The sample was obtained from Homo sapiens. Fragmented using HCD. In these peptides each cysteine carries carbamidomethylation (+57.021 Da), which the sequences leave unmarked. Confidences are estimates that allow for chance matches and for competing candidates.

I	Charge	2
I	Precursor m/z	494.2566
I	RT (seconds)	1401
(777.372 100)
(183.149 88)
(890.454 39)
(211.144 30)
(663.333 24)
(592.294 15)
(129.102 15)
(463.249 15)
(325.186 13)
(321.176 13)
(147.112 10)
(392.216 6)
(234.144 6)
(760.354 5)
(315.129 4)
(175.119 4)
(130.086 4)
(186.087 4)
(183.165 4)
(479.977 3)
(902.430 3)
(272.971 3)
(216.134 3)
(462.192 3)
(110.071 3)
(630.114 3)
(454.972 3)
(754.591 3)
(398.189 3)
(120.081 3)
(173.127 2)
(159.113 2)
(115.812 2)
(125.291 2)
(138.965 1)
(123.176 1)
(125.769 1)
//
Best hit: PLNAEAASSK
ID confidence: 99%
Formula: C41H70N12O16
Theoretical neutral mass: 986.5033 Da
Matched intensity: 88%
Backbone bonds with an ion: 9 of 9
Protein: AP-1 complex subunit beta-1 (AP1B1, Q10567)
Residues: 867-876
Observed mass: 986.499 Da
Peak assignments:
129.102 y1-H2O
130.086 y1-NH3
147.112 y1
183.149 a2
186.087 internal NA
211.144 b2
216.134 y2-H2O
234.144 y2
315.129 internal NAE
321.176 y3
325.186 b3
392.216 y4
463.249 y5
592.294 y6
663.333 y7
777.372 y8
890.454 y9